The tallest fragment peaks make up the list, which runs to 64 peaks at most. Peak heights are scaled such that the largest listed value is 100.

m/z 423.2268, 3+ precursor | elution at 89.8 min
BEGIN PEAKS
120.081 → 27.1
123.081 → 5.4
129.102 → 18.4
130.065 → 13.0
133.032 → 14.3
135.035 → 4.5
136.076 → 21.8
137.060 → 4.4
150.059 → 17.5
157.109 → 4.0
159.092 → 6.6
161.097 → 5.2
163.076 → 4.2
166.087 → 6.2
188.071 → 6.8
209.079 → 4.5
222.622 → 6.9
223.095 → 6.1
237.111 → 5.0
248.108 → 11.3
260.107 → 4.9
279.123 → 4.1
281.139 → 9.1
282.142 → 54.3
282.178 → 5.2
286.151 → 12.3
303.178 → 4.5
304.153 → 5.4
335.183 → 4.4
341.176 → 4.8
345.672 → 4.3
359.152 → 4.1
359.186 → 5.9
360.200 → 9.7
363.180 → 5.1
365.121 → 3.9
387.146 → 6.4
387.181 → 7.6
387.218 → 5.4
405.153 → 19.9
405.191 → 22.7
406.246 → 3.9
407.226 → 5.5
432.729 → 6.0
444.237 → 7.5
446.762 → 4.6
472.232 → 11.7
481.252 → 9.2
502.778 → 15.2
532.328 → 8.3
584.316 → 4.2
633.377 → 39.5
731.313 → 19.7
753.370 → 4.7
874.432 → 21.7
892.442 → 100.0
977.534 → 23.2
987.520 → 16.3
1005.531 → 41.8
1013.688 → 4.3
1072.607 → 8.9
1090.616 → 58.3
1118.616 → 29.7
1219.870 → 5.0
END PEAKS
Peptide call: REWYTRILM (prob. 0.99)
Error: +3.4 ppm
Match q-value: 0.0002
Source protein: SWI/SNF-related matrix-associated actin-dependent regulator of chromatin subfamily A member 5 (SMARCA5, O60264)
Position in protein: 421-429
Precursor neutral mass: 1266.659 Da
Peak annotations: {"136.076": "Y immonium", "150.059": "y1", "159.092": "W immonium", "286.151": "b2", "444.237": "a3", "472.232": "b3", "532.328": "y4", "633.377": "y5", "874.432": "b6-H2O", "892.442": "b6", "977.534": "a7", "987.520": "b7-H2O", "1005.531": "b7", "1090.616": "a8", "1118.616": "b8"}

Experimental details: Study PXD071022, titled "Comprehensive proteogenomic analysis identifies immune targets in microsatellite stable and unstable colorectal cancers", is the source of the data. Sample species: Homo sapiens. Prep note: protease digestion skipped. Acquisition instrument: Orbitrap Ascend.